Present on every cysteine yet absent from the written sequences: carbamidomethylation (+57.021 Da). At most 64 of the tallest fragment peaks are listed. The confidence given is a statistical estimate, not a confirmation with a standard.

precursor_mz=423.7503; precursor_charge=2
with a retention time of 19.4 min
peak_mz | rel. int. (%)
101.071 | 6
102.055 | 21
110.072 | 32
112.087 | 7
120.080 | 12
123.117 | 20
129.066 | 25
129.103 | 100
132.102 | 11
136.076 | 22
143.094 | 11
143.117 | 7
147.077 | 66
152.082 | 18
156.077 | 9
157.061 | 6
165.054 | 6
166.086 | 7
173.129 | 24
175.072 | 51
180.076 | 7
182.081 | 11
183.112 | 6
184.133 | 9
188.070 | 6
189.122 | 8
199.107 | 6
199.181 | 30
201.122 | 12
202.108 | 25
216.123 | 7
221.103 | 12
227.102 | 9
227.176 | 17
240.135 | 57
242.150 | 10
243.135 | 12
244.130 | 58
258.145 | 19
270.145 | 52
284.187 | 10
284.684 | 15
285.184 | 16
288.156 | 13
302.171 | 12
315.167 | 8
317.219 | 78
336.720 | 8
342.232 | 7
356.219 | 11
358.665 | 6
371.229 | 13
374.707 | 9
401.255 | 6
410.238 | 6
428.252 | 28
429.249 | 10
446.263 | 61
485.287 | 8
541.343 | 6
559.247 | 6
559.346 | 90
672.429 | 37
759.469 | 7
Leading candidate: SSLLEKGL (confidence 99%)
Monoisotopic mass: 845.4858 Da; Bond coverage: 7 of 7; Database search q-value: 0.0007; Protein match: Dermcidin (DCD, P81605); Protein's organism: Homo sapiens; Observed mass: 845.486 Da; Cleavage: one end was not made by the enzyme; Residues the ladder does not order: none
Peak labels: y5 (559.35), y3 (317.22), a2 (147.08), y4 (446.26), internal-EK-18 (240.14), b3-18 (270.15), b2 (175.07), y6 (672.43), internal-LL-28 (199.18), y4-18 (428.25), internal-SL-28 (173.13), immonium E (102.06), internal-EK (258.15), internal-LL (227.18), b3 (288.16), y7-18^2+ (371.23), internal-SL (201.12), internal-LE (243.14), internal-LLE (356.22), y1 (132.10), y2 (189.12), y6^2+ (336.72), internal-EKG (315.17), y7 (759.47), internal-SL-18 (183.11), b2-18 (157.06)

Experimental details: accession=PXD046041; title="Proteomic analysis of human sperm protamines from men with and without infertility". The sample analysed here came from Homo sapiens. Sample conditions: material: sperm; extract: acid-extracted protamines, gel bands of protamine 1 and 2. Proteins were proteolysed with chymotrypsin. Source instrument: Orbitrap Fusion Lumos.